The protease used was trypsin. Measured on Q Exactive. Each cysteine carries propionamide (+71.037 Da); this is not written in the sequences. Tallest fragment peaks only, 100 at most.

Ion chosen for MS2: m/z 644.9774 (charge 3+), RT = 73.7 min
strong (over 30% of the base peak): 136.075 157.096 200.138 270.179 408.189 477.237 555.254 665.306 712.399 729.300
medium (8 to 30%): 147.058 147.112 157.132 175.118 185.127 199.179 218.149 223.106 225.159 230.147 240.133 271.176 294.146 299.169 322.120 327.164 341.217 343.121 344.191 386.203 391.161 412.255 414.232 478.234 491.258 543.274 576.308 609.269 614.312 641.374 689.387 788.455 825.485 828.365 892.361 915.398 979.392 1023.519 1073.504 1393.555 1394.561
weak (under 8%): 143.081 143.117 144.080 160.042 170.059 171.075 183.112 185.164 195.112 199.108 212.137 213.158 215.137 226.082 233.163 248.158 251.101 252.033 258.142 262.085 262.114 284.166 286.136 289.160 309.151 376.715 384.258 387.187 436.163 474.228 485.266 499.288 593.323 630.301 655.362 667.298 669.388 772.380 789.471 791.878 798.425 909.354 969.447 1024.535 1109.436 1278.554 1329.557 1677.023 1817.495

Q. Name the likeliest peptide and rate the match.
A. GVIAAKN[Deamidated]GLESYCFNM[Oxidation]K
Certainty: fairly high, 95%
Also possible: none in contention

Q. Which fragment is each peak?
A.
imm Y: 136.075
y1: 147.112
b2: 157.096
y2-CH4SO: 230.147
b3: 270.179
internal AAK: 271.176
internal N[Deamidated]GL: 286.136
y2: 294.146
b4: 341.217
y3-CH4SO: 344.191
a5: 384.258
internal AAKN[Deamidated]: 386.203
internal GLES: 387.187
y3-NH3: 391.161
y3: 408.189
b5: 412.255
internal KN[Deamidated]GL: 414.232
internal CFN: 436.163
y4-CH4SO: 491.258
y4: 555.254
b7: 655.362
y5-CH4SO: 665.306
b8: 712.399
y5: 729.300
b9: 825.485
y6-CH4SO: 828.365
y6: 892.361
y7-CH4SO: 915.398
y7: 979.392
b11-NH3: 1024.535
y10: 1278.554
y11: 1393.555
y11 M+1: 1394.561

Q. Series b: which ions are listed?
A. b2, b3, b4, b5, b7, b8 and b9.

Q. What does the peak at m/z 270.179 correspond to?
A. The peak at m/z 270.179 is the ion b3, which here means the first 3 residues (GVI), charge 1+.

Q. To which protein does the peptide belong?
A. Heat shock 70 kDa protein cognate 4 (A0A8R2A5A3), residues 535 to 551.

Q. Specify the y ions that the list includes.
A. y1, y2, y3, y4, y5, y6, y7, y10 and y11.